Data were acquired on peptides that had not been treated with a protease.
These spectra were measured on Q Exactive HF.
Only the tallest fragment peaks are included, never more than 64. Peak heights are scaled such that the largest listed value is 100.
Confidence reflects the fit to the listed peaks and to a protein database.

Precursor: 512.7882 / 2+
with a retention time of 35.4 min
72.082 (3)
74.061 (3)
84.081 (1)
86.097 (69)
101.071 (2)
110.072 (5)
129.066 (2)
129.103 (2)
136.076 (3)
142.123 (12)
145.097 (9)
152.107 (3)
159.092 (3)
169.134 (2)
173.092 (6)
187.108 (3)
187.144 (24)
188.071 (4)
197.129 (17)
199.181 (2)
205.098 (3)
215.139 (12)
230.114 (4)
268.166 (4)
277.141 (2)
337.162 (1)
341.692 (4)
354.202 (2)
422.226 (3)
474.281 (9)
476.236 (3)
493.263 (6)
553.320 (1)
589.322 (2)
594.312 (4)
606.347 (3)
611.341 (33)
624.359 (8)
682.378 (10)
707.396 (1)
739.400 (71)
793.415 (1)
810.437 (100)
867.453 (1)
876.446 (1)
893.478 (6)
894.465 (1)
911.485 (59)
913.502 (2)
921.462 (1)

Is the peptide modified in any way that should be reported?
No, nothing to report.

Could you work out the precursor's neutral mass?
1023.562 Da, calculated as (m/z − 1.00728) × 2.

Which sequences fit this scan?
ITAGAHRLW
Assignment confidence: very high, 99%

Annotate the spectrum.
y1+ = 205.10; y3+ = 474.28; y4+ = 611.34; y5+ = 682.38; y5++ = 341.69; y6+ = 739.40; y7+ = 810.44; y8+ = 911.49; b2+ = 215.14; b7+ = 707.40; b7++ = 354.20; y4-NH3+ = 594.31; y7-NH3+ = 793.42; y8-H2O+ = 893.48; y8-NH3+ = 894.47; b2-H2O+ = 197.13; b3-H2O+ = 268.17; a2+ = 187.14; int AG-CO = 101.07; int AG = 129.07; int TA-CO = 145.10; int TA = 173.09; int TAG = 230.11; int AGAH = 337.16; int GAHR = 422.23; imm T = 74.06; imm L/I = 86.10; imm H = 110.07; imm W = 159.09

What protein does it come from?
Stearoyl-CoA desaturase (SCD, O00767), residues 115 to 123.